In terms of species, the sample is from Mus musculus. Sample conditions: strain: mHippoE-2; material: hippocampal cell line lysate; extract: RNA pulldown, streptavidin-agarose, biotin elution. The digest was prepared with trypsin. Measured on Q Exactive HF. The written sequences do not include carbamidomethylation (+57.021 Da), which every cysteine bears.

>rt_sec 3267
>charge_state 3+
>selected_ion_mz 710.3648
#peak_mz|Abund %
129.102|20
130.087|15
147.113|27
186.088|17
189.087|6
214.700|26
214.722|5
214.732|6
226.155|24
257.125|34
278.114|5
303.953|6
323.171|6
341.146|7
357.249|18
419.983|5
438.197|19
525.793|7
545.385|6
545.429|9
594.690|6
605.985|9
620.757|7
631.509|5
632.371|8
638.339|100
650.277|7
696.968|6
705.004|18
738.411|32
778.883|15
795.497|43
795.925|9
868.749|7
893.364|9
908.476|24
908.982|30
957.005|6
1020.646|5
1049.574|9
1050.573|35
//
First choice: ESPPQDPDENPKPVLEPLK, 99%
Molecular formula: C94H149N23O33
Share of listed intensity explained: 59%
Organism: Mus musculus
Peak labels:
129.102,y(1)-H2O
130.087,y(1)-NH3
147.113,y(1)
189.087,a(2)
323.171,PPQ internal
341.146,PQD internal
357.249,y(3)
438.197,PPQD internal
605.985,y(16) 3+
632.371,y(11) 2+
638.339,y(17) 3+
650.277,PPQDPD internal
738.411,y(13) 2+
795.497,y(7)
795.925,y(14) 2+
908.476,y(16) 2+
908.982,y(16) 2+ 13C
957.005,y(17) 2+
1020.646,y(9)